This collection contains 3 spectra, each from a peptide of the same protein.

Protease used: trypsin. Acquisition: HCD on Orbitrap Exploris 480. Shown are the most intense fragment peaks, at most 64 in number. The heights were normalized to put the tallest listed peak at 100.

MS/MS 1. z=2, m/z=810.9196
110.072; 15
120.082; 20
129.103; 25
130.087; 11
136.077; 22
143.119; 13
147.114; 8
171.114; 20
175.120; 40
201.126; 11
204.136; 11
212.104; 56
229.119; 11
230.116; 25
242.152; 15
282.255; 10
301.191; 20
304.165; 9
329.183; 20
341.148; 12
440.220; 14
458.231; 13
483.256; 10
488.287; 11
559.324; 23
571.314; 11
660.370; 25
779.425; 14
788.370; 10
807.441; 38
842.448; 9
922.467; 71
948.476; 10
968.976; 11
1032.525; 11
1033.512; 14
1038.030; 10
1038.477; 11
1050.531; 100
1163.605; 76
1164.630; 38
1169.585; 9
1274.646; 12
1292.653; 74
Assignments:
y1	175.12
y2	304.17
y4	488.29
y5	559.32
y6	660.37
y7	807.44
y8	922.47
y9	1050.53
y10	1163.61
y11	1292.65
b3	230.12
b4	329.18
b5	458.23
b6	571.31
y9-H2O	1032.53
y9-NH3	1033.51
y11-H2O	1274.65
b3-H2O	212.10
b5-H2O	440.22
a4	301.19
int AV-CO	143.12
int AV	171.11
int VE-CO	201.13
int VE	229.12
int LQ	242.15
immonium F	120.08
Best candidate: ASAVELQDFTAAIER 99%

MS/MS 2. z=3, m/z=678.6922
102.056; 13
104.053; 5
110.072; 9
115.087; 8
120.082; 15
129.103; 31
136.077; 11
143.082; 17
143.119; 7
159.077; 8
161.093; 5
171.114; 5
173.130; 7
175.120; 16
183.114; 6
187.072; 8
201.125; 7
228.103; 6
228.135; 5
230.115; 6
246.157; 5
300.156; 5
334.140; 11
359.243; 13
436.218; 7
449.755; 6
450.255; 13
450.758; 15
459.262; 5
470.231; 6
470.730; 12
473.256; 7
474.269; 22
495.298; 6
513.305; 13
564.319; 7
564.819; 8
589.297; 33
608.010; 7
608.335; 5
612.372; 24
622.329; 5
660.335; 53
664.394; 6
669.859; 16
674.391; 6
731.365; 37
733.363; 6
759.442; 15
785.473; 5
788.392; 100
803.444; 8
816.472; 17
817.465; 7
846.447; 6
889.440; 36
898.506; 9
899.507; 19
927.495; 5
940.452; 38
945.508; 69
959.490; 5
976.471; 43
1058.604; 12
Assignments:
y1	175.12
y2	246.16
y3	359.24
y4	474.27
y5	589.30
y6	660.34
y7	731.37
y8	788.39
y9	889.44
y10	976.47
b2	143.08
b5	513.31
b6	612.37
b7	759.44
b8	816.47
b9	945.51
b9^2	473.26
b10	1058.60
y9-H2O^2	436.22
b5-H2O	495.30
b9-H2O	927.50
b11-H2O^2	564.32
a2	115.09
int TG	159.08
int LS-CO	173.13
int LS-H2O	183.11
int GE	187.07
int LS	201.13
int TGA	230.12
int GEL	300.16
int FGE	334.14
immonium E	102.06
immonium F	120.08
b11-H2O^2 iso1	564.82
Best candidate: AAEKLVFGELSTGAADDLAR 99%

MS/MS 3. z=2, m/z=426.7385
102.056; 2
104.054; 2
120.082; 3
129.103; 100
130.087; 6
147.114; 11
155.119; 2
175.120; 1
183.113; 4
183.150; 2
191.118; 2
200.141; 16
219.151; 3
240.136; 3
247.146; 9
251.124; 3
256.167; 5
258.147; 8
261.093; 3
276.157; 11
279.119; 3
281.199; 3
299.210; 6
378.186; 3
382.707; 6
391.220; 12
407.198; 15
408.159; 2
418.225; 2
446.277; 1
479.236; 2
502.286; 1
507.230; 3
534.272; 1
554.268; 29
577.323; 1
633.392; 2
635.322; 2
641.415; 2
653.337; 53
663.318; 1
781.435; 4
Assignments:
y1	147.11
y2	276.16
y3	407.20
y4	554.27
y5	653.34
y6	781.44
y6^2	391.22
b2	200.14
b3	299.21
b4	446.28
b5	577.32
y1-H2O	129.10
y1-NH3	130.09
y2-H2O	258.15
y5-H2O	635.32
y6-NH3^2	382.71
b2-NH3	183.11
b3-H2O	281.20
precursor-NH3^2	418.23
int VF-CO	219.15
int VF	247.15
int FM-CO	251.12
int ME	261.09
int FM	279.12
int VFM	378.19
int FME	408.16
int VFME	507.23
immonium E	102.06
immonium M	104.05
immonium F	120.08
Best candidate: AKVFMEK 99%

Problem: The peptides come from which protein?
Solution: ATP-dependent zinc metalloprotease FtsH (ftsH, A0A4P6HJ08, Solidesulfovibrio carbinolicus).

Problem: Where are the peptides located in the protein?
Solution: AKVFMEK (144-150), ASAVELQDFTAAIER (383-397), AAEKLVFGELSTGAADDLAR (481-500).

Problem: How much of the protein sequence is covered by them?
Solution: 42 of 609 residues (7%).